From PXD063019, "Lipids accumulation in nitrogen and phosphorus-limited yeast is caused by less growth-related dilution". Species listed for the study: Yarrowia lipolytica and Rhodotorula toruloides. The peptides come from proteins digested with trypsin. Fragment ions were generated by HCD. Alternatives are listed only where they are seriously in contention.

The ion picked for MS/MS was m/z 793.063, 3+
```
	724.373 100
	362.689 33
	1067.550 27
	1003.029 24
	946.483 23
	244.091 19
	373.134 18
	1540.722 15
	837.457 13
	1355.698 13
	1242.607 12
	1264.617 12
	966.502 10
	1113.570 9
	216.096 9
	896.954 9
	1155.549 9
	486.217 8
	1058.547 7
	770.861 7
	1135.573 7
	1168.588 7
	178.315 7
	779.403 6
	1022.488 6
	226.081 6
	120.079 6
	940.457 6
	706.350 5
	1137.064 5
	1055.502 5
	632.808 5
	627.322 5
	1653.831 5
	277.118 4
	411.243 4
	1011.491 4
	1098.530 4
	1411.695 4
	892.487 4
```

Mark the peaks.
{"imm(F)": 120.079, "a2": 216.096, "b2-H2O": 226.081, "b2": 244.091, "internal EF": 277.118, "y6^2+": 362.689, "b3": 373.134, "y3": 411.243, "b4": 486.217, "y5": 627.322, "b11^2+": 632.808, "b12^2+": 706.350, "y6": 724.373, "b13^2+": 770.861, "y7": 837.457, "y15^2+": 896.954, "y16^2+": 946.483, "y8": 966.502, "y17^2+": 1003.029, "b9": 1022.488, "y18-H2O^2+": 1058.547, "y18^2+": 1067.550, "y9": 1113.570, "b10": 1135.573, "y10": 1242.607, "b11": 1264.617, "y11": 1355.698, "b12": 1411.695, "b13": 1540.722, "b14": 1653.831}

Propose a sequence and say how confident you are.
NEEIVNSHVIEFEIPSEHVR, probability 99%

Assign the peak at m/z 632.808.
mz=632.808; ion=b11^2+; description=the first 11 residues (NEEIVNSHVIE), charge 2+

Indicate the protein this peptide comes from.
SCP160 protein (Rt10032_c04g2043, A0A511KDK6, Rhodotorula toruloides), residues 733 to 752 (other genes whose proteins hold it: 3).

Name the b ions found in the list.
b2, b3, b4, b9, b10, b11, b12, b13 and b14.

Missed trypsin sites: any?
No.